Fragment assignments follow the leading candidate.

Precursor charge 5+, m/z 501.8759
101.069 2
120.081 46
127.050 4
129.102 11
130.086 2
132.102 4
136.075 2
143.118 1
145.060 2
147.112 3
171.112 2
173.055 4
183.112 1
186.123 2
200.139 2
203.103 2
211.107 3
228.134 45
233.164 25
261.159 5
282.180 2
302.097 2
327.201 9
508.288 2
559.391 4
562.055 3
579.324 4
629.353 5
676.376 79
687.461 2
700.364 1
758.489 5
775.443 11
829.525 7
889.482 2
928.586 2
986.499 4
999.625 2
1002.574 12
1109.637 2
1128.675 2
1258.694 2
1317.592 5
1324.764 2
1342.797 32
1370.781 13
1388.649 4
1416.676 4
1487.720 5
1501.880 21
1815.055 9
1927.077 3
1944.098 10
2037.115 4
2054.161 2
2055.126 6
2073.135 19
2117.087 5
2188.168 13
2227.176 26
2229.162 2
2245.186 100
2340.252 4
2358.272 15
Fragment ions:
y1 +K	147.112
y5	559.391
y7 +AQ	758.489
y8 +A	829.525
y9 +V	928.586
y10 +A	999.625
y11 +E	1128.675
y17	1815.055
y18 +E	1944.098
y19 +E	2073.135
y20 +D	2188.168
y21 +G	2245.186
y22 +L	2358.272
b2 +FL	261.159
y1-H2O	129.102
y1-NH3	130.086
y18-NH3	1927.077
y19-H2O	2055.126
y21-H2O	2227.176
y22-H2O	2340.252
a2	233.164
internal-LG-CO	143.118
internal-GD-CO	145.060
internal-LG	171.112
internal-GD	173.055
internal-GK	186.123
internal-KA	200.139
internal-GDE	302.097
imm(Q)	101.069
imm(F)	120.081
Peptide matches:
1) FLGDEETVRKAMEAVAAQGKVKK, confident
Modifications: none | Precursor error: +0.4 ppm | Cleavages seen: 13 of 22 | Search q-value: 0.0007 | Protein: Phosphoglycerate mutase 1 (Pgam1, Q9DBJ1) | Residues: 232-254 | Organism: Mus musculus | Neutral mass: 2504.343 Da | Order taken from the database: T7-M12, A17-Q18, G19-K22

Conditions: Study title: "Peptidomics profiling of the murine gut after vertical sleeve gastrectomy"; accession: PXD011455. The material is from Mus musculus. The peptides went into the measurement without being digested by a protease. The instrument used was Q Exactive.